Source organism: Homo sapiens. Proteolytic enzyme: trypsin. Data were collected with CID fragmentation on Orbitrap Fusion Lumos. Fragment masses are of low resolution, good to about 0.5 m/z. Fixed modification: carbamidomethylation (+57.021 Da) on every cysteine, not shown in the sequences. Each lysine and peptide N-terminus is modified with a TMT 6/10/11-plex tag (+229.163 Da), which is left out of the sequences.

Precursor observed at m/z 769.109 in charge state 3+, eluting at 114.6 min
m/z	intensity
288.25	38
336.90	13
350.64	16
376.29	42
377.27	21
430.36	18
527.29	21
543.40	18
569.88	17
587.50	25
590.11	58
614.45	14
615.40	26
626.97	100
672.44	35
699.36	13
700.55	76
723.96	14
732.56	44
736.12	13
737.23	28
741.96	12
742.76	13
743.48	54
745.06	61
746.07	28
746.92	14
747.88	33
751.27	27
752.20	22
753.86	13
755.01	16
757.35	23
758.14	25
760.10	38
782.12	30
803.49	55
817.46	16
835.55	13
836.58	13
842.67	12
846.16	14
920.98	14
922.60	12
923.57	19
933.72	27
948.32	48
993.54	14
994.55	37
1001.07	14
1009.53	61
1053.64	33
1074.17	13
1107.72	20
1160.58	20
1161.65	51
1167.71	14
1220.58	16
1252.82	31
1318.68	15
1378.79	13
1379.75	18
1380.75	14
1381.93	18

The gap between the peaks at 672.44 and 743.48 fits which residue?
The two peaks differ by 71.04; this matches alanine (A), residue mass 71.04.

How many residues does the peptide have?
Peptide length = 17 residues.

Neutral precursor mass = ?
The expression (m/z − 1.00728) × 3 evaluates to 2304.305 Da.

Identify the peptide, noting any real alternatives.
1. KIPPPFNPNVAGPDDIR (prob. 0.99)

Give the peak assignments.
288.25 [y2]; 615.40 [y5]; 672.44 [y6]; 336.90 [y6(2+)]; 743.48 [y7]; 1053.64 [y10]; 527.29 [y10(2+)]; 1167.71 [y11]; 755.01 [y14(2+)]; 803.49 [y15(2+)]; 587.50 [b1]; 700.55 [b2]; 569.88 [b6(2+)]; 1252.82 [b7]; 626.97 [b7(2+)]; 732.56 [b9(2+)]; 782.12 [b10(2+)]; 817.46 [b11(2+)]; 846.16 [b12(2+)]; 1009.53 [b15(2+)]

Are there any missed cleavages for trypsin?
1, C-terminal to K1.

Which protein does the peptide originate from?
Serine/threonine-protein kinase Sgk3 (SGK3, Q96BR1), residues 431 to 447.

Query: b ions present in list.
b1, b2, b6, b7, b9, b10, b11, b12 and b15.

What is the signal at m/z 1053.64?
At m/z 1053.64: y10, corresponding to the last 10 residues (PNVAGPDDIR), charge 1+.